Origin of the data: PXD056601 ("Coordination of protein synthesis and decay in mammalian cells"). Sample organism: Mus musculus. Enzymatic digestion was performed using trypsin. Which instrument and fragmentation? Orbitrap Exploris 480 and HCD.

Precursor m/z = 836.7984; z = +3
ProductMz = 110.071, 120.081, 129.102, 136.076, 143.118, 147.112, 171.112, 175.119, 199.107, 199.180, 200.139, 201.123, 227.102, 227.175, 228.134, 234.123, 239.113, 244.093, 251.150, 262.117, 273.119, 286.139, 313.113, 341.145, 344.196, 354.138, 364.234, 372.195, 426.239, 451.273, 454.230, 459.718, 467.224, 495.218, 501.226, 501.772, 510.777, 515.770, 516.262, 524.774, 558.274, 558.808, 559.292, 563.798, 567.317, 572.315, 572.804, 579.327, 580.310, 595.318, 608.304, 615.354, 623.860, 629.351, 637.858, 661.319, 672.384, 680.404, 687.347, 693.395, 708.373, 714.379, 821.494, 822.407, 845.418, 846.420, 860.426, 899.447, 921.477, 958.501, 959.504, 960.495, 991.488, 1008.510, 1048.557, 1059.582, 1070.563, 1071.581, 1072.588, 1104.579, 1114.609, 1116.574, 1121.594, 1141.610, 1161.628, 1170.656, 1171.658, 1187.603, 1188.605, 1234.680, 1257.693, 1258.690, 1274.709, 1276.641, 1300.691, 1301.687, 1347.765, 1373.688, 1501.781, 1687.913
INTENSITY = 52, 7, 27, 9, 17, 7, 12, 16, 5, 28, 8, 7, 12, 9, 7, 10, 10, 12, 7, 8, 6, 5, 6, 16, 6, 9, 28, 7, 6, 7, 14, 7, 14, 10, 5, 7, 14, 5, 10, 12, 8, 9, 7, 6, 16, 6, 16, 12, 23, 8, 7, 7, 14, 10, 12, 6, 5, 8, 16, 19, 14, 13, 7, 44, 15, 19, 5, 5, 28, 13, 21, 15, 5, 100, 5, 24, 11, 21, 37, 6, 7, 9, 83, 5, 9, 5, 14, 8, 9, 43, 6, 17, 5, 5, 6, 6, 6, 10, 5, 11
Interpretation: IIHTDIKPENILLSVNEQYIR (prob. 99%)
Modifications: none
Elemental formula: C113H186N30O34
Precursor mass error: -0.6 ppm
Intensity explained: 55%
Backbone bonds with an ion: 14 of 20
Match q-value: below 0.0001
From protein: SRSF protein kinase 1 (Srpk1, O70551)
Residues: 209-229
Protein's organism: Mus musculus
Precursor neutral mass: 2507.373 Da
Residues whose order the peaks leave open: T4-D5, P8-N10, Q18-I20
Interpreted peaks: [(110.071, "Imm-H"), (136.076, "Imm-Y"), (175.119, "y1"), (199.107, "internal PE-CO"), (199.180, "a2"), (200.139, "internal NI-CO"), (201.123, "internal LS"), (227.102, "internal PE"), (227.175, "b2"), (228.134, "internal NI"), (239.113, "internal HT"), (244.093, "internal EN"), (251.150, "internal IH"), (341.145, "internal PEN"), (354.138, "internal HTD"), (364.234, "b3"), (454.230, "internal PENI"), (467.224, "internal IHTD"), (567.317, "internal PENIL"), (572.315, "b10-H2O^2+"), (572.804, "b10-NH3^2+"), (579.327, "y4"), (580.310, "b5"), (629.351, "b11-NH3^2+"), (637.858, "b11^2+"), (693.395, "b6"), (708.373, "y5"), (821.494, "b7"), (822.407, "y6"), (921.477, "y7"), (991.488, "y8-NH3"), (1008.510, "y8"), (1121.594, "y9"), (1141.610, "y19^2+"), (1161.628, "b10"), (1234.680, "y10"), (1257.693, "b11-NH3"), (1274.709, "b11"), (1347.765, "y11"), (1687.913, "y14")]
Probable co-eluting peptide: GTNVIAGVWLEEAGQK (2+, m/z 836.44): y1 147.112, b3 273.119, y6 661.319, y10 1116.574, y11 1187.603, y12 1300.691